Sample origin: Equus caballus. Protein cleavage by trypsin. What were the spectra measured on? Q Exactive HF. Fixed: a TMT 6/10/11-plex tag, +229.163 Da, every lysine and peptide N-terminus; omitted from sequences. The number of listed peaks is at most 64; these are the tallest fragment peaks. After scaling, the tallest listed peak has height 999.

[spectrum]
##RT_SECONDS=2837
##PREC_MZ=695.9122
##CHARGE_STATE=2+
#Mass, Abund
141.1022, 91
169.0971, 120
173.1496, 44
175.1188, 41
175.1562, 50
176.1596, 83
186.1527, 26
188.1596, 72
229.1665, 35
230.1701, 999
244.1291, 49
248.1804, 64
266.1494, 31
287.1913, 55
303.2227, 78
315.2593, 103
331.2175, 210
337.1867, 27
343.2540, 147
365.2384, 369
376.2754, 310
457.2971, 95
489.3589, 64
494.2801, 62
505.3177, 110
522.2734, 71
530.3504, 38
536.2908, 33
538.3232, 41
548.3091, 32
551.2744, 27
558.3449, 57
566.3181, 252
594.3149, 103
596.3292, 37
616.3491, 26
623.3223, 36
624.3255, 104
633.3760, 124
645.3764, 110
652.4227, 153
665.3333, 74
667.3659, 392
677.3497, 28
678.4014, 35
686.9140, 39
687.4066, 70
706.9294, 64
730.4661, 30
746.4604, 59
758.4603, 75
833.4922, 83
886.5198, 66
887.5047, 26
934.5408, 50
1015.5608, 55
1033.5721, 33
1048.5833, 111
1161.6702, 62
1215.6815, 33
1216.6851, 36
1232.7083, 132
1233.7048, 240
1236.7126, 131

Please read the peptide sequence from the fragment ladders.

Precursor m/z = 695.9122, charge = 2+, neutral mass = 1389.810 Da.

y ladder, read from the C-terminal end, beginning with water plus a proton (19.018):
y1 376.2754: +357.2576 = K(+229.16)
y2 505.3177: +129.0423 = E
y3 633.3760: +128.0583 = Q
y4 746.4604: +113.0844 = L/I
y5 833.4922: +87.0318 = S
y6 934.5408: +101.0486 = T
y7 1048.5833: +114.0425 = N
The gap from the last y ion to the whole peptide (MH+) is 342.23, which corresponds to L/I with the terminal +229.16

Beginning at a proton (1.007), read the b ions from the N-terminus:
b1 343.2540: +342.2467 = L/I with the terminal +229.16
b2 457.2971: +114.0431 = N
b3 558.3449: +101.0478 = T
b4 645.3764: +87.0315 = S
b5 758.4603: +113.0839 = L/I
b6 886.5198: +128.0595 = Q
b7 1015.5608: +129.0410 = E
From the last b ion to the whole peptide (MH+ - H2O): 357.25 = K(+229.16)

The match is LNTSIQEK (calculated mass 1389.823 Da). The ladders do not distinguish L from I.

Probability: 99%
Peak annotations: 230.1701 (intact tag), 376.2754 (y1), 343.2540 (b1), 633.3760 (y3), 1048.5833 (y7), 645.3764 (b4), 505.3177 (y2), 315.2593 (a1), 457.2971 (b2), 833.4922 (y5), 758.4603 (b5), 687.4066 (precursor-NH3^2), 886.5198 (b6), 746.4604 (y4), 558.3449 (b3), 1015.5608 (b7), 934.5408 (y6), 686.9140 (precursor-H2O^2), 530.3504 (a3), 730.4661 (a5), 616.3491 (y3-NH3)